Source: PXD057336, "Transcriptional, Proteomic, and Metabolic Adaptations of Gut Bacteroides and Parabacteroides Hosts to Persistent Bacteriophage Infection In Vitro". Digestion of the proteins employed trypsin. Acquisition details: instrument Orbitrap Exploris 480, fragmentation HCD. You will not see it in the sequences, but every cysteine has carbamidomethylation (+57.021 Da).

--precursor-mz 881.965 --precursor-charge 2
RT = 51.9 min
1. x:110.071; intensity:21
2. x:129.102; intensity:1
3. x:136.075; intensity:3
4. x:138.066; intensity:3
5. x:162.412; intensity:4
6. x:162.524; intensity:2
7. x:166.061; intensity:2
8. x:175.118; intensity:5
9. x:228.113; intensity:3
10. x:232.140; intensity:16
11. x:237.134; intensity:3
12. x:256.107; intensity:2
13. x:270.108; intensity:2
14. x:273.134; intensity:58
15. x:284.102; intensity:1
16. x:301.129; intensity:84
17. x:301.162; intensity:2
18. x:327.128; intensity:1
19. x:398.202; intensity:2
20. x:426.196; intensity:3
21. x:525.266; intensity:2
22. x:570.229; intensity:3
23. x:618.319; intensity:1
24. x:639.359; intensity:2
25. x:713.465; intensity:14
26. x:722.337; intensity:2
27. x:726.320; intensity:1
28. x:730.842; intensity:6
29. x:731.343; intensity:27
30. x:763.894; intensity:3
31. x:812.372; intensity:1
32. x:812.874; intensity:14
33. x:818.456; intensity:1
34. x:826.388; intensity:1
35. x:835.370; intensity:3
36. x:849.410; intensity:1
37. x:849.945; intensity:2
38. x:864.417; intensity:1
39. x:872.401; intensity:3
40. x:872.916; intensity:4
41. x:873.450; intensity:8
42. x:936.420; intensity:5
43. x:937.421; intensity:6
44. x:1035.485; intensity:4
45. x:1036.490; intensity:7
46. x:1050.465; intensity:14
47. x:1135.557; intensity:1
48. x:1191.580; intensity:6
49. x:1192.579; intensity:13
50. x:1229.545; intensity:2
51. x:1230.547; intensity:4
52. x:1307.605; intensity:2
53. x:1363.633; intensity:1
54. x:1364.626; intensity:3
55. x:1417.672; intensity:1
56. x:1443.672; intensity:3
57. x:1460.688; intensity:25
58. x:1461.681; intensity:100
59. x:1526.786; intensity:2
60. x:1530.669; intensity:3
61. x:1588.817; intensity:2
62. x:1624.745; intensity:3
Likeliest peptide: RAENGMIYDPVTIKR
Probability correct: 0.60
Peaks accounted for:
y6: 713.465
b9: 1050.465
precursor-NH3++: 873.450
y1: 175.118
b13-NH3: 1443.672
Y immonium: 136.075
b14: 1588.817
b11-NH3: 1229.545
b13-NH3++: 722.337
Apparently also in the isolation window: HYPGDGVVTGCGTIDGR/2 at m/z 880.90, with y2 232.140, b2 301.129, b5 570.229, y6 618.319, b7 726.320, y8 835.370, y9 936.420, y10 1035.485, y12 1191.580, y14 1363.633, y15 1460.688